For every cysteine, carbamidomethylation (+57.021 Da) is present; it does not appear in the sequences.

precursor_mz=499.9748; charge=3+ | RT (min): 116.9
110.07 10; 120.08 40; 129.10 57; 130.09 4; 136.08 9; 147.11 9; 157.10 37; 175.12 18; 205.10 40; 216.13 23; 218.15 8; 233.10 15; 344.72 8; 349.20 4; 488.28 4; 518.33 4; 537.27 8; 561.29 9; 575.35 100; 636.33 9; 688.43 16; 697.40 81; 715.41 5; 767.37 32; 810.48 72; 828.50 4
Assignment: LRQALDLLGGVSKK [low, 45%]; LRQAIDLLGGVSKK [low, 45%]
Measured neutral mass: 1496.903 Da
Peak assignments for the leading candidate: 129.10 y1-H2O | 130.09 y1-NH3 | 147.11 y1 | 157.10 internal GV | 216.13 internal SK | 344.72 y7(2+) | 349.20 b6(2+) | 518.33 y5 | 575.35 y6 | 688.43 y7 | 697.40 b6 | 810.48 b7

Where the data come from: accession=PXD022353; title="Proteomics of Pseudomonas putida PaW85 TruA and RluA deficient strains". This sample is of Pseudomonas putida KT2440 origin. Sample conditions: strain: PaW85 (KT2440 isogenic); material: whole cells; genotype: wild type; medium: M9 glucose + casamino acids; time: mid-log phase. Protein digestion was performed with trypsin. These spectra were measured on LTQ Orbitrap XL.